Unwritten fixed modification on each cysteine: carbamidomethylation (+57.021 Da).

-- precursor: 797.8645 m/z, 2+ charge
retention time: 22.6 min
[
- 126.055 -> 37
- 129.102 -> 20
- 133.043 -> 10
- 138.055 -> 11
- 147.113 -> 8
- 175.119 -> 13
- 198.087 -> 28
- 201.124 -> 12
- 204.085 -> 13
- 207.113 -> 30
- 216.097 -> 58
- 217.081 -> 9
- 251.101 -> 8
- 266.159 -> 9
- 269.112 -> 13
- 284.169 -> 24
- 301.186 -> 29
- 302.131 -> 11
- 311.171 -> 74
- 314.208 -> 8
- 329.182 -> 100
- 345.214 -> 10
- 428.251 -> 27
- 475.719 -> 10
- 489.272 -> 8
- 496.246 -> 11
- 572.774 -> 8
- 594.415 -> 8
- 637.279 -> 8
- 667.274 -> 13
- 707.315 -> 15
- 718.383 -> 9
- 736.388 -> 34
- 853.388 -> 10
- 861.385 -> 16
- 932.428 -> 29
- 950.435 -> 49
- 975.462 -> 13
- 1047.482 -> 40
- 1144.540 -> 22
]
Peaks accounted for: 147.11 -> y1 +K; 284.17 -> y2 +H; 496.25 -> y4 +PD; 853.39 -> y7 +PME; 950.44 -> y8 +P; 475.72 -> y8²⁺; 1047.48 -> y9 +P; 1144.54 -> y10 +P; 572.77 -> y10²⁺; 129.10 -> y1-H2O; 266.16 -> y2-H2O; 932.43 -> y8-H2O; 207.11 -> a2; 667.27 -> int. PPMEPD
Proposed peptide: SFDTPPPPMEPDHK (prob. 0.99)
Modified residues: none | Molecular formula: C71H103N17O23S | Share of listed intensity explained: 33% | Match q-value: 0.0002 | Protein: Phosphoglycerate mutase (PGAM2, A0A7M7RBA5) | Position in protein: 118-131 | Order taken from the database: S1-T4, P8-E10, P11-D12

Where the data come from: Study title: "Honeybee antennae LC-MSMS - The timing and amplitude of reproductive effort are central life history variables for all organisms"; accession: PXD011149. The sample was taken from Apis mellifera. Cleavage enzyme: trypsin. Tandem mass spectra were obtained on Q Exactive.